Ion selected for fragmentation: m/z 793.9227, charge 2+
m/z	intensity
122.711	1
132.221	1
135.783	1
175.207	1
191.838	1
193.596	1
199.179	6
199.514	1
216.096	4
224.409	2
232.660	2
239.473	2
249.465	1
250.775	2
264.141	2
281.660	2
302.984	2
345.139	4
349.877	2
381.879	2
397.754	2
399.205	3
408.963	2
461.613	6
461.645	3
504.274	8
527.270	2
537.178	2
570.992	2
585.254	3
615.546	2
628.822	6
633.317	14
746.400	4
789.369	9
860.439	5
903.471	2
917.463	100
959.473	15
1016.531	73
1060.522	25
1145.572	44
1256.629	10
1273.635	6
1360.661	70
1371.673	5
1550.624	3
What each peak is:
504.27  y4
633.32  y5
746.40  y6
860.44  y7
917.46  y8
1016.53  y9
1145.57  y10
1273.64  y11
1360.66  y12
199.18  a2
216.10  internal-SQ
345.14  internal-SQE
Suggested sequence: LISQEVGNIESLER 0.99
Modified residues: none
Elemental formula: C67H115N19O25
Mass error: -0.2 ppm
Matched intensity: 73%
Bond coverage: 9 of 13
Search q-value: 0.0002

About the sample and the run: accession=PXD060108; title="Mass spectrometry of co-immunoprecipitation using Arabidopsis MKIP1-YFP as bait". The sample material stems from Arabidopsis thaliana. Co-immunoprecipitation with anti-YFP beads coupled to shotgun proteomics was used to identify proteins bound to the plastid protein MKIP1 in Arabidopsis lines expressing MKIP1-YFP, with untransformed wild-type (Col-0) plants as controls. Three independent experiments with multiple replicate plants were analysed separately. Conditions of this sample: strain: Col-0; extract: anti-YFP co-immunoprecipitate. Proteolytic enzyme: trypsin. The instrument was Q Exactive. Note that fragments of known charge are reported as if singly charged.